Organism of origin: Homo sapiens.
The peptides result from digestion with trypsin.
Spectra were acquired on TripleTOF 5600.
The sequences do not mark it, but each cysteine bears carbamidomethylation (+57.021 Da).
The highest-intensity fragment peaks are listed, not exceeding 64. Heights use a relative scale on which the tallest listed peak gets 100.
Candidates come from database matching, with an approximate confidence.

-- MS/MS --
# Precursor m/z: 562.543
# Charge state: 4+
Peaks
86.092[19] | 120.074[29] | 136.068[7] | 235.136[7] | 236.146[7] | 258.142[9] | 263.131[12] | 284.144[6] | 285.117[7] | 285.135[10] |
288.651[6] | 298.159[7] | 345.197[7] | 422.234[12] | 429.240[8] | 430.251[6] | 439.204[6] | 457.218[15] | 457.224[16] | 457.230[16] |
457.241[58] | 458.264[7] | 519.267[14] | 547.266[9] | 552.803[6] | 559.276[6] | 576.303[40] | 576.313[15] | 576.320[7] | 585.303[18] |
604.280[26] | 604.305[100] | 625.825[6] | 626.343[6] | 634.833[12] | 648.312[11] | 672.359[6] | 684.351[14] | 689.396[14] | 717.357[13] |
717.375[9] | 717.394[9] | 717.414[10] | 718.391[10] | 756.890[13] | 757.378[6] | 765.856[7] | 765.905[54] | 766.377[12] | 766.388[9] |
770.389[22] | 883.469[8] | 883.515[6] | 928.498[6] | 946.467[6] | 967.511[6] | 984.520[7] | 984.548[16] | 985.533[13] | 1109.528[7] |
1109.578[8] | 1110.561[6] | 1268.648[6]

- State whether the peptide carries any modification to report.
  No modifications to list.

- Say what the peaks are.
  422.23 -> y3 +FQK; 585.30 -> y4 +Y; 770.39 -> y6 +GQ; 883.47 -> y7 +L; 984.52 -> y8 +T; 1268.65 -> y10 +FH; 634.83 -> y10(2+); 684.35 -> y11(2+) +V; 765.91 -> y12(2+) +Y; 457.23 -> b3 +RWN; 604.31 -> b4 +F; 717.38 -> b5 +I; 258.14 -> y2-NH3; 625.83 -> y10-H2O(2+); 756.89 -> y12-H2O(2+); 757.38 -> y12-NH3(2+); 1109.58 -> b8-NH3; 429.24 -> a3; 576.30 -> a4; 547.27 -> int(YVFH)

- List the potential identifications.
  RWNFIYVFHTLGQYFQK - confident, 99%

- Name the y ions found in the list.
  y3, y4, y6, y7, y8, y10, y11 and y12.

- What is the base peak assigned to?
  m/z 604.305 is identified as b4, representing the first 4 residues (RWNF), charge 1+.